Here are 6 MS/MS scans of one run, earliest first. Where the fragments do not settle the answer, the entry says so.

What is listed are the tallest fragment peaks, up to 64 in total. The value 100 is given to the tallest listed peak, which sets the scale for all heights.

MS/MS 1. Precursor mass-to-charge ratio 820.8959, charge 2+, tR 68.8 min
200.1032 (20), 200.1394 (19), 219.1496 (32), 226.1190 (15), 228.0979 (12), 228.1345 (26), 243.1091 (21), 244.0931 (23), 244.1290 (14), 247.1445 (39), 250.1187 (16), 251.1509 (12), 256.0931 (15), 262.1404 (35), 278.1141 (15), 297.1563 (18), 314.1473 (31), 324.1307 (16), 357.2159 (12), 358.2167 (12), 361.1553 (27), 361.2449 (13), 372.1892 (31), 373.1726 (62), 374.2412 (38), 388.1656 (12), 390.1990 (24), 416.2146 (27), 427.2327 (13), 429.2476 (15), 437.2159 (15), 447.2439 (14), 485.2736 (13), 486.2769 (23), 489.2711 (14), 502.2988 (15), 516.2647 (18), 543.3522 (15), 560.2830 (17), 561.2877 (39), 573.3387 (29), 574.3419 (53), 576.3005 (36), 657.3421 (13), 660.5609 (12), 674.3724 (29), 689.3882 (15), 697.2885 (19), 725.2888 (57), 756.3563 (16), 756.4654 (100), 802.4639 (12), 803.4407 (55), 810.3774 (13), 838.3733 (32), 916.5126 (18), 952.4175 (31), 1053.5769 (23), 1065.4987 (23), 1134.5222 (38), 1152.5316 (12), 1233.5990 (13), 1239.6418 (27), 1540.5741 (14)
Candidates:
1) DGTQGEHINLSVQDK (99%)
Bond coverage: 9 of 14
Measured neutral mass: 1639.777 Da
Fragment matches: y2 +DK 262.1404, y3 +Q 390.1990, y4 +V 489.2711, y5 +S 576.3005, y6 +L 689.3882, y7 +N 803.4407, y8 +I 916.5126, y9 +H 1053.5769, y11 +GE 1239.6418, b7 725.2888, b8 +I 838.3733, b9 +N 952.4175, b10 +L 1065.4987, b11 +S 1152.5316, y2-H2O 244.1290, y3-H2O 372.1892, y3-NH3 373.1726, b3-H2O 256.0931, b11-H2O 1134.5222, b12-H2O 1233.5990, a7 697.2885, a8 810.3774, internal GEH 324.1307, internal GEHI 437.2159

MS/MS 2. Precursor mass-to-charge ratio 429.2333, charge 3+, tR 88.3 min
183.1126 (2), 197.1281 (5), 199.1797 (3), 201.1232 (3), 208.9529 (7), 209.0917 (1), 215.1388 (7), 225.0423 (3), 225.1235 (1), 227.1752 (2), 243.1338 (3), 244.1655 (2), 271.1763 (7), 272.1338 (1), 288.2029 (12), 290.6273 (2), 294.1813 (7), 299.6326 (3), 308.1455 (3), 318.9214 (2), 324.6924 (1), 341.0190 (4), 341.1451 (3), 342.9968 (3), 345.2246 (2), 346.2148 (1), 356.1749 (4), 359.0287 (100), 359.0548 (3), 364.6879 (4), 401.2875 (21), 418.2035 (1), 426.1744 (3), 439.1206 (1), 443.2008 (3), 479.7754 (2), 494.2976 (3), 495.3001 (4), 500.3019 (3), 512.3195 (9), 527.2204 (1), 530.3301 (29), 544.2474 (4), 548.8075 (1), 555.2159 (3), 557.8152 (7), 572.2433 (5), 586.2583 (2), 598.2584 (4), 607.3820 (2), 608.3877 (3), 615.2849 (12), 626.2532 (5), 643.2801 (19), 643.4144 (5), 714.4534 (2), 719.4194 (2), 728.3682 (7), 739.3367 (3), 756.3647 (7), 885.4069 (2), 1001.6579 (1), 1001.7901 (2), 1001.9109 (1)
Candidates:
1) GNDREALEIIR (99%)
Bond coverage: 8 of 10
Measured neutral mass: 1284.678 Da
Fragment matches: y2 +IR 288.2029, y3 +I 401.2875, y4 +E 530.3301, y5 +L 643.4144, y6 +A 714.4534, y8^2+ +RE 500.3019, y9^2+ +D 557.8152, b4 443.2008, b5 +E 572.2433, b6 +A 643.2801, b7 +L 756.3647, b8 +E 885.4069, y2-NH3 271.1763, y4-H2O 512.3195, y9-H2O^2+ 548.8075, b4-NH3 426.1744, b5-NH3 555.2159, b6-NH3 626.2532, b7-NH3 739.3367, a5 544.2474, a6 615.2849, a7 728.3682

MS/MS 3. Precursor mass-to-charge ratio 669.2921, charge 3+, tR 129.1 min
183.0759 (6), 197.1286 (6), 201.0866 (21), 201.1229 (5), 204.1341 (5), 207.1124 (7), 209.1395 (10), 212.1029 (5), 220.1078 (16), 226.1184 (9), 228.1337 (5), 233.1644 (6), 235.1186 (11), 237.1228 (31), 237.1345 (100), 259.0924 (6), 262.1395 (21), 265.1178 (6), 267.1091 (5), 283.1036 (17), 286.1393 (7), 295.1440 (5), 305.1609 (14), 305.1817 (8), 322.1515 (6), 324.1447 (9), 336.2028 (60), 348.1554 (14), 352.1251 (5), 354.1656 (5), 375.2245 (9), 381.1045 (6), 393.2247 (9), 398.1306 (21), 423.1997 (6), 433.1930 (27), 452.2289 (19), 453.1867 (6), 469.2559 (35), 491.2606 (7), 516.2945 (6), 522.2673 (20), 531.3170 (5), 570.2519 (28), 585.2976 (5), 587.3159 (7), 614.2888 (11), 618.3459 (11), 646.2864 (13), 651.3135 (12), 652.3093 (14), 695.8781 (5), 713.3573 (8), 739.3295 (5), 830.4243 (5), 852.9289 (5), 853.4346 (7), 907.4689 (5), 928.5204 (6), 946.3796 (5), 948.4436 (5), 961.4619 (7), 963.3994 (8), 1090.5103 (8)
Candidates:
1) EGNDLWHEMM(+15.99)ESGVIDK (50%)
2) EGNDLWHEM(+15.99)MESGVIDK (40%)
Positional isomers that this scan does not fully resolve.
Measured neutral mass: 2004.854 Da
Fragment matches under the best match: y2 +DK 262.1395, y3 +I 375.2245, y5 +GV 531.3170, y6 +S 618.3459, y11^2+ 646.2864, y12^2+ +W 739.3295, y8-CH4SO 830.4243, y9-CH4SO 961.4619, y10-CH4SO 1090.5103, y11-CH4SO^2+ 614.2888, b3-H2O 283.1036, b4-H2O 398.1306, b8-H2O 963.3994

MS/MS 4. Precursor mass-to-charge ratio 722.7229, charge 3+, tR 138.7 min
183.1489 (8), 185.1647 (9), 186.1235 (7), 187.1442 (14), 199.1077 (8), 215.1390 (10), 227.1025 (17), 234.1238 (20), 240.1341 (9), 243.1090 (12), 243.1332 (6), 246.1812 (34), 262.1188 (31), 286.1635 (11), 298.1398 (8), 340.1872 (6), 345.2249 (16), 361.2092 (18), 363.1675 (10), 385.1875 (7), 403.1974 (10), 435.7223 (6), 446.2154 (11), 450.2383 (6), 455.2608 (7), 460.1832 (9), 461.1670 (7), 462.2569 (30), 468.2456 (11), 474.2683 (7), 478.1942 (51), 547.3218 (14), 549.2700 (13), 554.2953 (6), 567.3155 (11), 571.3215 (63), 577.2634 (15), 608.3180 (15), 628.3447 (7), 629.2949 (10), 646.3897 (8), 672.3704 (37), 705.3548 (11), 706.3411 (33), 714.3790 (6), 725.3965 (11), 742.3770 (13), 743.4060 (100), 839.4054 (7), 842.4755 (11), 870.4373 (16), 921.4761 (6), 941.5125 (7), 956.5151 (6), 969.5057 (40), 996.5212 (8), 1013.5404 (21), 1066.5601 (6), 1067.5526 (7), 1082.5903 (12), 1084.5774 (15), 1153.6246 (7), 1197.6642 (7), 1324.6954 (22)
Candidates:
1) (-17.03)-QKYPELQVIAGNVATPEAVR (99%)
Bond coverage: 16 of 19
Measured neutral mass: 2165.147 Da
Fragment matches: y3 +AVR 345.2249, y4 +E 474.2683, y5 +P 571.3215, y5^2+ 286.1635, y6 +T 672.3704, y7 +A 743.4060, y8 +V 842.4755, y9 +N 956.5151, y10 +G 1013.5404, y11 +A 1084.5774, y12 +I 1197.6642, b2 +(-17.03)-QK 240.1341, b3 +Y 403.1974, b5 +PE 629.2949, b6 +L 742.3770, b7 +Q 870.4373, b7^2+ 435.7223, b8 +V 969.5057, b9 +I 1082.5903, b10 +A 1153.6246, b12 +GN 1324.6954, b19^2+ 996.5212, y5-NH3 554.2953, y7-H2O 725.3965, y11-H2O 1066.5601, y11-NH3 1067.5526, b3-H2O 385.1875, a6 714.3790, a8 941.5125, internal TP 199.1077, internal EL-CO 215.1390, internal PE 227.1025, internal AGN 243.1090, internal EL 243.1332, internal PEA 298.1398, internal PEL 340.1872, internal PELQ 468.2456, internal PELQV 567.3155

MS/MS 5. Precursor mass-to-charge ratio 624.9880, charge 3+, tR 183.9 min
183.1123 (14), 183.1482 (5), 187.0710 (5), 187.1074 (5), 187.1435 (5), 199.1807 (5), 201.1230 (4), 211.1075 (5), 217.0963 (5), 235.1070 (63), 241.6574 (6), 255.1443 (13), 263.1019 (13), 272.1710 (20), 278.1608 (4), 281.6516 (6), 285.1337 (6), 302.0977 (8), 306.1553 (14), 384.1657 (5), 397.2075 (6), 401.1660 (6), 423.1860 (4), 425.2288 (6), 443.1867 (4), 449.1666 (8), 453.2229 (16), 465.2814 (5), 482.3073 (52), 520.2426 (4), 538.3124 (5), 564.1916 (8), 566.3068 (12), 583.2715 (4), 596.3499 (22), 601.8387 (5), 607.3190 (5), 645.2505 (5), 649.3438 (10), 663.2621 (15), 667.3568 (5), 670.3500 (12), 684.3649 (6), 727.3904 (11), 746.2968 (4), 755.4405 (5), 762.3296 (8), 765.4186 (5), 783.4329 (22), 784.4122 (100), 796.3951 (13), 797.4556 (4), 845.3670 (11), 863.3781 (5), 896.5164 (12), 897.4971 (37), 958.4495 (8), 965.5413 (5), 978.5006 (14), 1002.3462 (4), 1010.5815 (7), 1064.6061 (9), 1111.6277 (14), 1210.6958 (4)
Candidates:
1) DFGEDVVTILGMNPLPR (99%)
Bond coverage: 12 of 16
Measured neutral mass: 1871.942 Da
Fragment matches: y2 +PR 272.1710, y4 +PL 482.3073, y4^2+ 241.6574, y5 +N 596.3499, y6 +M 727.3904, y7 +G 784.4122, y8 +L 897.4971, y9 +I 1010.5815, y10 +T 1111.6277, y11 +V 1210.6958, b2 +DF 263.1019, b4 +GE 449.1666, b5 +D 564.1916, b6 +V 663.2621, b7 +V 762.3296, b8 +T 863.3781, y2-NH3 255.1443, y4-NH3 465.2814, b6-H2O 645.2505, b8-H2O 845.3670, b9-H2O 958.4495, a2 235.1070, internal VT-H2O 183.1123, internal GE 187.0710, internal VT 201.1230, internal GED 302.0977, internal GEDV 401.1660

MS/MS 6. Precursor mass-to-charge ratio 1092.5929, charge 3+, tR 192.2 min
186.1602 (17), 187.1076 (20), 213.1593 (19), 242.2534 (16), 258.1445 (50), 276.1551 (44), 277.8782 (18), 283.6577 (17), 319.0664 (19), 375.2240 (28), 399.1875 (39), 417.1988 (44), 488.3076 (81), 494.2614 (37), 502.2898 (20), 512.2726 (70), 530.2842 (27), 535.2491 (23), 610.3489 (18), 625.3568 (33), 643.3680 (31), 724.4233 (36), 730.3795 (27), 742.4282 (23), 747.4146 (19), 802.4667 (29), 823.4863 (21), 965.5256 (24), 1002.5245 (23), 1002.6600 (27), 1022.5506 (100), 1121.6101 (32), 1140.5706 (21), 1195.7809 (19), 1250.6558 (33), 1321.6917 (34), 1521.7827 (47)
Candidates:
1) SVETILVVGGGISGITTAVEAAEVGYNTVLVEK (90%)
Bond coverage: 15 of 32
Measured neutral mass: 3274.757 Da
Fragment matches: y2 +EK 276.1551, y3 +V 375.2240, y4 +L 488.3076, y7 +NTV 802.4667, y8 +Y 965.5256, y9 +G 1022.5506, y10 +V 1121.6101, y11 +E 1250.6558, y12 +A 1321.6917, y14 +EA 1521.7827, b2 +SV 187.1076, b4 +ET 417.1988, b5 +I 530.2842, b6 +L 643.3680, b7 +V 742.4282, y2-H2O 258.1445, b4-H2O 399.1875, b5-H2O 512.2726, b6-H2O 625.3568, b7-H2O 724.4233, b8-H2O 823.4863, a5 502.2898, internal LV 213.1593

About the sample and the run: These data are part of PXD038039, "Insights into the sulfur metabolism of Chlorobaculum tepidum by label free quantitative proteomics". Taxonomy: Chlorobaculum tepidum TLS. Sample details: material: whole cell lysate; time: 20 hours post incubation. For digestion, trypsin was used. Fragment ions were generated by HCD.